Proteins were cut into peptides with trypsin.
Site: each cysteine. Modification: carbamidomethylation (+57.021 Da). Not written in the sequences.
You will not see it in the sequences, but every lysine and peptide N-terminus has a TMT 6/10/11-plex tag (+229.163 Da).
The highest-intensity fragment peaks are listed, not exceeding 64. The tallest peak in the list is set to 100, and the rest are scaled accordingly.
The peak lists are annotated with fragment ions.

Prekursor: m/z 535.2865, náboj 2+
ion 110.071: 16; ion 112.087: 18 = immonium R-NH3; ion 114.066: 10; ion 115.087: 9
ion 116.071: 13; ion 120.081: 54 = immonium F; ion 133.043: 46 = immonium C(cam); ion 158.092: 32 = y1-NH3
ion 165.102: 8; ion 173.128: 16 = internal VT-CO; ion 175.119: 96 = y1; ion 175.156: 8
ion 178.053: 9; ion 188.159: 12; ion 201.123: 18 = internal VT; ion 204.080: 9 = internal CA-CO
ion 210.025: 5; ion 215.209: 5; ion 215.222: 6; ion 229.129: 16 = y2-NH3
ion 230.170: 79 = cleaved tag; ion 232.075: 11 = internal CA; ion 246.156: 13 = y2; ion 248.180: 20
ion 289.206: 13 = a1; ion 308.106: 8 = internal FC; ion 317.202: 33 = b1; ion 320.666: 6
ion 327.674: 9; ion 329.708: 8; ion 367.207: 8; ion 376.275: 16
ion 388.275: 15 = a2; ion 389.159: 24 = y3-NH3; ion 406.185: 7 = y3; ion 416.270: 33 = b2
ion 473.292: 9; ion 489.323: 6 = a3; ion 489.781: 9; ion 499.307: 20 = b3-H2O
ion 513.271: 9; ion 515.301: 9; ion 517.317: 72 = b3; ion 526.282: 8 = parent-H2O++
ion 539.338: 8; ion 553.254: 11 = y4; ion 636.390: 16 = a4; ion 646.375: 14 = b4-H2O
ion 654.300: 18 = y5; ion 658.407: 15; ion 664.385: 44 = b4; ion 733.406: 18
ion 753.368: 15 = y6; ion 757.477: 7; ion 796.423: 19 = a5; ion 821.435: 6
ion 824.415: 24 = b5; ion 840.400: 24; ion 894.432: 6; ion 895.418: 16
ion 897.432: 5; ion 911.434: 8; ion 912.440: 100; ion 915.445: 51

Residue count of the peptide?
7 amino acid residues.

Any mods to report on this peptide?
The answer is no.

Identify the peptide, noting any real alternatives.
1) SVTFCAR | almost certain